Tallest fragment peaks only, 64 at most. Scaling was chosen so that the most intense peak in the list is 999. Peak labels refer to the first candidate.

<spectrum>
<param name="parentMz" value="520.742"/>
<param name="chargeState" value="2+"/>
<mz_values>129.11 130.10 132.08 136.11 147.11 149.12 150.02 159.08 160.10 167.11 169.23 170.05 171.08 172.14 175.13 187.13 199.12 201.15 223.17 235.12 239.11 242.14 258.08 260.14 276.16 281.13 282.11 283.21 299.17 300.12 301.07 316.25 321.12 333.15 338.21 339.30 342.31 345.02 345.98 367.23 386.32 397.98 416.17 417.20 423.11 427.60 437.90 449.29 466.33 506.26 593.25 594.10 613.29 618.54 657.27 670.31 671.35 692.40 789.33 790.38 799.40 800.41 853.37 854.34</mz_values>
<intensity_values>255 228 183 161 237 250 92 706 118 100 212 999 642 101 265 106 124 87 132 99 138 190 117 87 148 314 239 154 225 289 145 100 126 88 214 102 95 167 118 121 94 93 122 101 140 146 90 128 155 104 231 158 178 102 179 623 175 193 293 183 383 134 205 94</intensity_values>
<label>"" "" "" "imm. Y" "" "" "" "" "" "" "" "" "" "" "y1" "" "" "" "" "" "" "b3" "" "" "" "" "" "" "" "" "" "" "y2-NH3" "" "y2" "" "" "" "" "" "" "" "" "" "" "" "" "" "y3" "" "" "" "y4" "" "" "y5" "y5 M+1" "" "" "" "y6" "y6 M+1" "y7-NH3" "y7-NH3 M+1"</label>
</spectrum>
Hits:
1. (ac)-AGAEGFQYR (0.99)
Mods: acetylation on the N-terminus; Elemental formula: C46H65N13O15; Share of listed intensity explained: 23%; Taxon: Mus musculus

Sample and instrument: The sample derives from Mus musculus. Sample conditions: material: spinal cord lysate; extract: SDS-PAGE gel slice, in-gel trypsin digest. The instrument was Orbitrap Fusion Lumos. Fragment m/z values are accurate only to about 0.5.